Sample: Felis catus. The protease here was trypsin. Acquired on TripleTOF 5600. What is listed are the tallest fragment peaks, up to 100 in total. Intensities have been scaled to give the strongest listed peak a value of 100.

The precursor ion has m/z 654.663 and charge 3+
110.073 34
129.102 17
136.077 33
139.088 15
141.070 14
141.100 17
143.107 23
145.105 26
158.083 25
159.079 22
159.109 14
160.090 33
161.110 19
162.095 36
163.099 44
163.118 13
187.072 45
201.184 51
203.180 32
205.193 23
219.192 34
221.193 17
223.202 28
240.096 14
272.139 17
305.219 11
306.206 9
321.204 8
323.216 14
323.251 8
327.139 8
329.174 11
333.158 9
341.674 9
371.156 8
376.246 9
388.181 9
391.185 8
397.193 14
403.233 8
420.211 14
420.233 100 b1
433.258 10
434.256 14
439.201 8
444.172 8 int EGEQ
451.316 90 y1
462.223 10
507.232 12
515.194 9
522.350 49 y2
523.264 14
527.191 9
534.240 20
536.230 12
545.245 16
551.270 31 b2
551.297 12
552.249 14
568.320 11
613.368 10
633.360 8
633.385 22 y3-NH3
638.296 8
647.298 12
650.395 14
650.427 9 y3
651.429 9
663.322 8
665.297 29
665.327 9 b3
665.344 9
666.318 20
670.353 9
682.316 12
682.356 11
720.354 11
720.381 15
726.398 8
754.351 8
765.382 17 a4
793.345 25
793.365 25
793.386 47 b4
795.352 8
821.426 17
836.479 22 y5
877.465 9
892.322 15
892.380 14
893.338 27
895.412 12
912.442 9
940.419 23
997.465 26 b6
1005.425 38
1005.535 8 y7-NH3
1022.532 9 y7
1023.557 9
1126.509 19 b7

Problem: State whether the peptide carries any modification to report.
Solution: Yes (an iTRAQ 8-plex tag on the N-terminus and an iTRAQ 8-plex tag on K12).

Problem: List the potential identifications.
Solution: [iTRAQ8plex]-DMNQFGEGEQAK[iTRAQ8plex]
Chance of being right: 0.99